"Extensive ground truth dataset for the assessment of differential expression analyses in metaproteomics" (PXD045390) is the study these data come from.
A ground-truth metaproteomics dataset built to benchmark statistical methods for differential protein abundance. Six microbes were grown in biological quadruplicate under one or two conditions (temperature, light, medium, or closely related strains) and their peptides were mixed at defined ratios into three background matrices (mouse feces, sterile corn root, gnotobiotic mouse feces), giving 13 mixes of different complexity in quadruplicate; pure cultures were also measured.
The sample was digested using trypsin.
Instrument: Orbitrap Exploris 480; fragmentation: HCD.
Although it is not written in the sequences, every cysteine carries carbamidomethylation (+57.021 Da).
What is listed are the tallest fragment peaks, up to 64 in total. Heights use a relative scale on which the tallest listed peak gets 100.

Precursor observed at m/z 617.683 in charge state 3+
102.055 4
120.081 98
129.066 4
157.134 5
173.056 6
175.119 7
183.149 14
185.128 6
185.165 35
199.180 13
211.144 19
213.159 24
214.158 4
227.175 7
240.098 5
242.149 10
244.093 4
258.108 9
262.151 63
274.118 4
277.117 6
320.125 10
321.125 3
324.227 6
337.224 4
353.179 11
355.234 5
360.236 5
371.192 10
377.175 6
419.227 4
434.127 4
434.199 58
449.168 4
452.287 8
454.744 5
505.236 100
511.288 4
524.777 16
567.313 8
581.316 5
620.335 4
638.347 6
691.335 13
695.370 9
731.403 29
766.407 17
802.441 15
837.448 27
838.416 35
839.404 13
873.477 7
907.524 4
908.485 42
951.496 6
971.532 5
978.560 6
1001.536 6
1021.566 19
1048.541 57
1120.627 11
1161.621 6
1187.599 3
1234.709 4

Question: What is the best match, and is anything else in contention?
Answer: LVPLIQDAGAAALIAGDSR
Confidence: very high

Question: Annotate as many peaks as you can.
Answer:
ion	m/z
y1	175.119
a2	185.165
b2	213.159
internal IAG	242.149
internal DAG	244.093
y2	262.151
internal PLI	324.227
internal LIQ	355.234
y3	377.175
y4	434.199
internal PLIQ	452.287
y5	505.236
internal PLIQD	567.313
internal PLIQDA	638.347
y7	731.403
y8	802.441
y9	873.477
b9	907.524
b10	978.560
y11	1001.536
b12	1120.627
y13	1187.599
Apparently also in the isolation window: DGFEQLLPIFSEDGKR (3+, m/z 617.65): b2 173.056, b3 320.125, y3 360.236, b4 449.168, y6 691.335, y9 1048.541, y10 1161.621